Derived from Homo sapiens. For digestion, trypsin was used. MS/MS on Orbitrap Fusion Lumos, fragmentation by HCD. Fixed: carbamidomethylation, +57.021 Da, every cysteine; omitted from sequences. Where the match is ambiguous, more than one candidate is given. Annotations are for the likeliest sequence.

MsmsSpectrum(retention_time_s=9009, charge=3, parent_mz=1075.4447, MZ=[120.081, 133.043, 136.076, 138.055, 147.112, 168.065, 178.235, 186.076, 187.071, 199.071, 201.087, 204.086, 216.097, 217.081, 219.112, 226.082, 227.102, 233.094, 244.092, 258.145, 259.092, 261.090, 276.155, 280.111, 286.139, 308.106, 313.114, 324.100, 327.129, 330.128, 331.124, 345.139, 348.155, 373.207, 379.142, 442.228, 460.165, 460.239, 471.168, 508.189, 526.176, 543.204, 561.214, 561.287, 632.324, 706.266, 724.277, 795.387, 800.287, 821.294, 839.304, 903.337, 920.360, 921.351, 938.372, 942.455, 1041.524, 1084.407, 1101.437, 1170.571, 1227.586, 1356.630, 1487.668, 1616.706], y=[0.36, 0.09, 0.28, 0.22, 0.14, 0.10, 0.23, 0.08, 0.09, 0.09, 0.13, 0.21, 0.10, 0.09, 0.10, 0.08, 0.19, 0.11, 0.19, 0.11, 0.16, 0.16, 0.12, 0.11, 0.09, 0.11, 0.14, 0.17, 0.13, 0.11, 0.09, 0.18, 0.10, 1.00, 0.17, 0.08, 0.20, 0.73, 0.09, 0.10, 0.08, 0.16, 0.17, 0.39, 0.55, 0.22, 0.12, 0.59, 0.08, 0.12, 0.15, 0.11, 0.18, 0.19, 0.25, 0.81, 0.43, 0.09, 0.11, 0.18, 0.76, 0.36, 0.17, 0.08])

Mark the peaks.
- y1 +K, 147.112
- y2 +E, 276.155
- y3 +P, 373.207
- y4 +S, 460.239
- y5 +T, 561.287
- y6 +A, 632.324
- y7 +Y, 795.387
- y8 +F, 942.455
- y9 +V, 1041.524
- y10 +E, 1170.571
- y11 +G, 1227.586
- y12 +E, 1356.630
- y13 +M, 1487.668
- y14 +E, 1616.706
- b2 +DT, 217.081
- b3 +N, 331.124
- b4 +E, 460.165
- b5 +T, 561.214
- b6 +Y, 724.277
- b7 +D, 839.304
- b8 +V, 938.372
- b9 +Y, 1101.437
- y2-18, 258.145
- y4-18, 442.228
- b2-18, 199.071
- b3-18, 313.114
- b5-18, 543.204
- b6-18, 706.266
- b7-18, 821.294
- b8-18, 920.360
- b8-17, 921.351
- b9-17, 1084.407
- int. EG, 187.071
- int. AE, 201.087
- int. TN, 216.097
- int. FA, 219.112
- int. NE-18, 226.082
- int. PE, 227.102
- int. EM-28, 233.094
- int. NE, 244.092
- int. EE, 259.092
- int. EM, 261.090
- int. CF-28, 280.111
- int. GEV, 286.139
- int. CF, 308.106
- int. YC, 324.100
- int. TNE-18, 327.129
- int. AEE, 330.128
- int. TNE, 345.139
- int. FAE, 348.155
- int. CFA, 379.142
- int. YCF, 471.168
- int. CFAE, 508.189
- imm(F), 120.081
- imm(C(cam)), 133.043
- imm(Y), 136.076

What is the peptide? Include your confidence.
DTNETYDVYCFAEEMEGEVFYATSPEK (0.99)

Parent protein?
Aggrecan core protein (ACAN, P16112), residues 237 to 263.